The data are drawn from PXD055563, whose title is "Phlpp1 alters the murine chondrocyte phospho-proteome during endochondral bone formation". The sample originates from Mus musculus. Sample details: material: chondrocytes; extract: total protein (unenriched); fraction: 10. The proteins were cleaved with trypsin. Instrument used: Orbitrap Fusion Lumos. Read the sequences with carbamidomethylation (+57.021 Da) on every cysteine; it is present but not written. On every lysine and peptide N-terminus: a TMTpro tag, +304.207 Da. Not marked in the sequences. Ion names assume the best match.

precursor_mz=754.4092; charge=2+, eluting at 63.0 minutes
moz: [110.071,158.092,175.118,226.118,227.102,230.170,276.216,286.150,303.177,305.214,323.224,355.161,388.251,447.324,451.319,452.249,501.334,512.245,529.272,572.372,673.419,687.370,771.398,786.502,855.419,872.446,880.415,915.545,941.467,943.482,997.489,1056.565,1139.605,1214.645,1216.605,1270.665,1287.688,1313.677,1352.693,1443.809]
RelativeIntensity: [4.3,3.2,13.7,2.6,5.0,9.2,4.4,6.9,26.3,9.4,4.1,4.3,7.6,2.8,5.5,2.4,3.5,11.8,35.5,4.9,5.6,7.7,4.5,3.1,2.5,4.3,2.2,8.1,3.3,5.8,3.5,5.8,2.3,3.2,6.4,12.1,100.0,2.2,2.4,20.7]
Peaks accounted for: {"y1-NH3": 158.092, "y1": 175.118, "y2-NH3": 286.150, "y2": 303.177, "tag ion": 305.214, "internal-PEQ": 355.161, "b1": 452.249, "b2-CH4SO": 501.334, "y4-NH3": 512.245, "y4": 529.272, "b3-CH4SO": 572.372, "b4-CH4SO": 673.419, "y6": 771.398, "b5-CH4SO": 786.502, "y7-NH3": 855.419, "y7": 872.446, "b6-CH4SO": 915.545, "y8": 943.482, "y9": 1056.565}
First choice: M[+15.9949]LATLEPEQR (confidence 99%)
Calculated mass: 1506.8037 Da
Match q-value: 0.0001
From protein: Delta-1-pyrroline-5-carboxylate synthase (Aldh18a1, Q9Z110)
Residues: 376-385
Observed mass: 1506.804 Da